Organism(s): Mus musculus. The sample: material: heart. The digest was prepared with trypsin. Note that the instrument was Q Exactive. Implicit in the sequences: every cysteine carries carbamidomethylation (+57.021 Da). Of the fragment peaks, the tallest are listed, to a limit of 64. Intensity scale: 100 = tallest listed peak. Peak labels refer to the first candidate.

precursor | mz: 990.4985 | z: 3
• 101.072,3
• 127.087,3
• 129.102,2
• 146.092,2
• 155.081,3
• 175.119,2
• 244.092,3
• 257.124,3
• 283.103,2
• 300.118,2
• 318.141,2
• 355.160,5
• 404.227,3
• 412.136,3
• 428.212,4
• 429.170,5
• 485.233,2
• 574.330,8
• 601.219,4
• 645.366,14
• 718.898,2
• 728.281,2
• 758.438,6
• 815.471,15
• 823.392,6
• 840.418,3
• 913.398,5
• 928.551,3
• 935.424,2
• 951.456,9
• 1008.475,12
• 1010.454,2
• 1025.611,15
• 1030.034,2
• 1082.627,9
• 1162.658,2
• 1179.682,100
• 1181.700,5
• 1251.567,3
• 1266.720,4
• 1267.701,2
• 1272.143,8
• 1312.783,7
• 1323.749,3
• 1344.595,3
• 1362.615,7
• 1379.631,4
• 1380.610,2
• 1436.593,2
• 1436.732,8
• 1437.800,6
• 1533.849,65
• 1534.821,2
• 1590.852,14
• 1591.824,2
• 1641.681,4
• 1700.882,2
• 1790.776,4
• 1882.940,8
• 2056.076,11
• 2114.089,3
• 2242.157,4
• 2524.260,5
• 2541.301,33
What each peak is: 175.119 y1 +R; 404.227 y4 +TGA; 574.330 y6 +GL; 645.366 y7 +A; 758.438 y8 +I; 815.471 y9 +G; 928.551 y10 +L; 1025.611 y11 +P; 1082.627 y12 +G; 1179.682 y13 +P; 1266.720 y14 +S; 1323.749 y15 +G; 718.898 y16²⁺ +P[Oxidation]; 1533.849 y17 +P; 1590.852 y18 +G; 2114.089 y24; 2242.157 y25 +K; 2541.301 y28 +P[Oxidation]GE; 244.092 b3 +GDA; 429.170 b5 +GQ; 728.281 b8 +P[Oxidation]GE; 913.398 b10 +KG; 1010.454 b11 +P; 1251.567 b14 +P[Oxidation]GA; 1379.631 b15 +Q; 1790.776 b20; 1162.658 y13-NH3; 1700.882 y19-H2O; 2524.260 y28-NH3; 283.103 b4-H2O; 1362.615 b15-NH3; 935.424 b21-H2O²⁺; 127.087 int GP-CO; 155.081 int GP; 257.124 int AGQ; 300.118 int P[Oxidation]GE; 355.160 int PP[Oxidation]GS; 428.212 int P[Oxidation]GEK; 485.233 int P[Oxidation]GEKG; 101.072 imm Q
Candidate: GDAGQP[Oxidation]GEKGPP[Oxidation]GAQGPP[Oxidation]GSPGPLGIAGLTGAR (0.70) or another sequence or form (0.30)